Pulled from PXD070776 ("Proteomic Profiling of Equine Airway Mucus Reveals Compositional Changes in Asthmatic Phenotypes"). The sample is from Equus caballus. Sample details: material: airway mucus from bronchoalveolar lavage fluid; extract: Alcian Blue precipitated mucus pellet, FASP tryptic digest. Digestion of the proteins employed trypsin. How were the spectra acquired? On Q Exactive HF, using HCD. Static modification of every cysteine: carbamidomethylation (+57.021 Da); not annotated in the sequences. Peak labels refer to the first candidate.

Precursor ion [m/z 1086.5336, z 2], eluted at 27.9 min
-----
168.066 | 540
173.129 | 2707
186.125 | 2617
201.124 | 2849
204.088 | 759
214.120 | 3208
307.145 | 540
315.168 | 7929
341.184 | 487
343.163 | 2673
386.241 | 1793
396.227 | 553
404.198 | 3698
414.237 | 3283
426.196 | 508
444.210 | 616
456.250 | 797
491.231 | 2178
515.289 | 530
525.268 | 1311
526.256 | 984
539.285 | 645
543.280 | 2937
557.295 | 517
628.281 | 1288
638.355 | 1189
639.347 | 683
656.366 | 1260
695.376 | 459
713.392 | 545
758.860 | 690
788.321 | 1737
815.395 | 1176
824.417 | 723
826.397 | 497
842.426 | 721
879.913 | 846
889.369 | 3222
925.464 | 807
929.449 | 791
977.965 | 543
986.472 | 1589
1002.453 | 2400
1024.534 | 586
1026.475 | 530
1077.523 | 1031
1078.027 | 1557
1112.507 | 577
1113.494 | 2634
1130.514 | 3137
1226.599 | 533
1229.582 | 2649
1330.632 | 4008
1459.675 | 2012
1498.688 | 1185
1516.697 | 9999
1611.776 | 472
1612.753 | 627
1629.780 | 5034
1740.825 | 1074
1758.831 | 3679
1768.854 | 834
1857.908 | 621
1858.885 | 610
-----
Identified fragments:
307.145 y2
404.198 y3
491.231 y4
788.321 y6
889.369 y7
1002.453 y8
1130.514 y9
1229.582 y10
1330.632 y11
1459.675 y12
1516.697 y13
1629.780 y14
815.395 y14²⁺
1758.831 y15
879.913 y15²⁺
1857.908 y16
929.449 y16²⁺
986.472 y17²⁺
201.124 b2
315.168 b3
414.237 b4
543.280 b5
656.366 b6
713.392 b7
842.426 b8
1768.854 b16
1112.507 y9-H2O
1113.494 y9-NH3
1498.688 y13-H2O
1611.776 y14-H2O
1612.753 y14-NH3
1740.825 y15-H2O
977.965 y17-NH3²⁺
396.227 b4-H2O
525.268 b5-H2O
526.256 b5-NH3
638.355 b6-H2O
695.376 b7-H2O
824.417 b8-H2O
925.464 b9-H2O
1024.534 b10-H2O
173.129 a2
386.241 a4
1077.523 precursor-H2O²⁺
1078.027 precursor-NH3²⁺
186.125 internal VN-CO
214.120 internal VN
343.163 internal NVE
456.250 internal NVEL
Matches:
- TVNVELGETVQLTCHSPCK, probability 99%
Chemical formula: C90H150N26O32S2; Calculated monoisotopic mass: 2171.0351 Da; Share of listed intensity explained: 91%; Backbone bonds with an ion: 15 of 18; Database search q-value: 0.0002; Species: Equus caballus